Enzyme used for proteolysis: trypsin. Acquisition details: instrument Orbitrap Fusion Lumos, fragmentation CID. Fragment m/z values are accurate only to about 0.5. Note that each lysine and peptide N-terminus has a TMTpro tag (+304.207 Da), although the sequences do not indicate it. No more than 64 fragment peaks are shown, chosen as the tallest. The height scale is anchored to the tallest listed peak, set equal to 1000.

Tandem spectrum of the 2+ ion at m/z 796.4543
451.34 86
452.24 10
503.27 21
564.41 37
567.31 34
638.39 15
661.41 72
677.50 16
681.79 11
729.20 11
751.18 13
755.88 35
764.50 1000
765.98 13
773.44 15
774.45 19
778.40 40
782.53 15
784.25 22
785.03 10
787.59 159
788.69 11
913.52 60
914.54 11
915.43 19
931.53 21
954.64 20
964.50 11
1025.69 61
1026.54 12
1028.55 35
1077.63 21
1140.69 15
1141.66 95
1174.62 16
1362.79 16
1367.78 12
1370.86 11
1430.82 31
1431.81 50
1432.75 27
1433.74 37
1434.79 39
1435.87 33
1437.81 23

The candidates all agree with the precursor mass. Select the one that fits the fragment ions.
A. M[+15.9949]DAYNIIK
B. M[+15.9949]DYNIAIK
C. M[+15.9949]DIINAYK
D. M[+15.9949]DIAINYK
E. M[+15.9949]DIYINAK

M[+15.9949]DAYNIIK, choice A. Counting the matched b and y ions gives 11 for A, 8 for B, 6 for C, 7 for D and 6 for E.

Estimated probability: 0.99
Fragment annotation:
ion	m/z
y1	451.34
y2	564.41
b2	567.31
y3	677.50
p-H2O++	787.59
b5	915.43
y6	1025.69
y6 isotope	1026.54
b6	1028.55
b7	1141.66